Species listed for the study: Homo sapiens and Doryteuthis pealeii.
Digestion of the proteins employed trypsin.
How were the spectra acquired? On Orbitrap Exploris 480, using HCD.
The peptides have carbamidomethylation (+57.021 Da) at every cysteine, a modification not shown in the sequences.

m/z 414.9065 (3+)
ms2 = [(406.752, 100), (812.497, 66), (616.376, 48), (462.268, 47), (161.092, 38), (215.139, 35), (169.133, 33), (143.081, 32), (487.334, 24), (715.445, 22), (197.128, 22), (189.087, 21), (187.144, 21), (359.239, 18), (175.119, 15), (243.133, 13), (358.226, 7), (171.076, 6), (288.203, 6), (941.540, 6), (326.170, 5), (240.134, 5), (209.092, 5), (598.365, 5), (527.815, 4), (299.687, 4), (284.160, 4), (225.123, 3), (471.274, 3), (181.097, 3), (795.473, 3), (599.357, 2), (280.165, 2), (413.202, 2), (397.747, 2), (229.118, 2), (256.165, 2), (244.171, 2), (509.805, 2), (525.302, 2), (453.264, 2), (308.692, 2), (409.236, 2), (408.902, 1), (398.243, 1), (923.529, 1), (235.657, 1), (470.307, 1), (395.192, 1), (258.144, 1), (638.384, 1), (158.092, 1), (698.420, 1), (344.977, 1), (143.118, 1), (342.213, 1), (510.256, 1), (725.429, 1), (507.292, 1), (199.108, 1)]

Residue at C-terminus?
R (arginine).

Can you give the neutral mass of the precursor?
In daltons, 1241.698, from (m/z − 1.00728) × 3.

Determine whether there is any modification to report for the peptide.
Modifications to report: none.

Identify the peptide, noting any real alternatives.
STLEPVEKALR [99%]

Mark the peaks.
406.752  y7++
812.497  y7+
616.376  y5+
462.268  y8-H2O++
161.092  a2+
215.139  internal-TL
169.133  internal-PV-CO
487.334  y4+
715.445  y6+
197.128  internal-PV
189.087  b2+
187.144  internal-TL-CO
359.239  y3+
175.119  y1+
243.133  internal-LE
358.226  y6++
171.076  b2-H2O+
288.203  y2+
941.540  y8+
326.170  internal-EPV
240.134  internal-EK-H2O
598.365  y5-H2O+
527.815  y9++
299.687  y5-H2O++
284.160  b3-H2O+
225.123  internal-LE-H2O
471.274  y8++
795.473  y7-NH3+
413.202  b4-H2O+
397.747  y7-H2O++
229.118  internal-VE
244.171  y4++
525.302  internal-PVEKA
308.692  y5++
409.236  precursor-H2O+++ M+1
408.902  precursor-H2O+++
398.243  y7-NH3++
923.529  y8-H2O+
235.657  y4-NH3++
470.307  y4-NH3+
258.144  internal-EK
638.384  internal-PVEKAL
158.092  y1-NH3+
698.420  y6-NH3+
342.213  y3-NH3+
510.256  b5-H2O+

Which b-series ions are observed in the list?
b2.

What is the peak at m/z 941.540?
Identity of m/z 941.540: y8+ - the last 8 residues (EPVEKALR), charge 1+.